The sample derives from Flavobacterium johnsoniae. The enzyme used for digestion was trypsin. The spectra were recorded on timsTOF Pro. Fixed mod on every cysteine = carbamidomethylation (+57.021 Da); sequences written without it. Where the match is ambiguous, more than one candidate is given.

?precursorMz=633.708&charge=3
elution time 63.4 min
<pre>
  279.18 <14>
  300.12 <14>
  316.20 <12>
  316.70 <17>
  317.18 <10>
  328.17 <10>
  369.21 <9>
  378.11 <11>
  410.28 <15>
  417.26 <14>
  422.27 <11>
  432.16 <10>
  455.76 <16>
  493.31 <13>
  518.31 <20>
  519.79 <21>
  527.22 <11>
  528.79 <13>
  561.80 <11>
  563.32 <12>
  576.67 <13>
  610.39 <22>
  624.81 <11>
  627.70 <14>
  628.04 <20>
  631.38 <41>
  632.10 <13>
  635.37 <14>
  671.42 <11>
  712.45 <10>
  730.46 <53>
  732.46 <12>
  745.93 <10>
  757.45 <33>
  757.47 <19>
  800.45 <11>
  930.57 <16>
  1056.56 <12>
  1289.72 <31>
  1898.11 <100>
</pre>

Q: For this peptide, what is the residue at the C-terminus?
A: Arginine, i.e. R.

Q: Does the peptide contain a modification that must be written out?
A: The answer is no.

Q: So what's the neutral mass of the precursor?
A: 1898.102 Da, i.e. (m/z − 1.00728) × 3.

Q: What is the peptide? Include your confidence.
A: {"KPAITVFPDSIVLTNKR": 0.99}

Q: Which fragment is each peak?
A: {"730.46": "y6", "631.38": "y5", "757.45": "b7", "1289.72": "y11", "610.39": "b6", "519.79": "b10-H2O++", "628.04": "parent-NH3+++", "518.31": "y4", "930.57": "y8", "410.28": "b4", "279.18": "b3-H2O", "417.26": "y3", "627.70": "parent-H2O+++", "493.31": "b5-H2O", "528.79": "b10++", "1056.56": "b10", "316.20": "y5++", "563.32": "y10-NH3++", "422.27": "y7++", "712.45": "y6-H2O"}

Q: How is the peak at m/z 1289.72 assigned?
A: m/z 1289.72: y11, the last 11 residues (FPDSIVLTNKR), charge 1+.

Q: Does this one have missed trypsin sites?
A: Cleavage did not occur after K16; the total is 1.

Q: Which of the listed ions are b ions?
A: b4, b6, b7 and b10.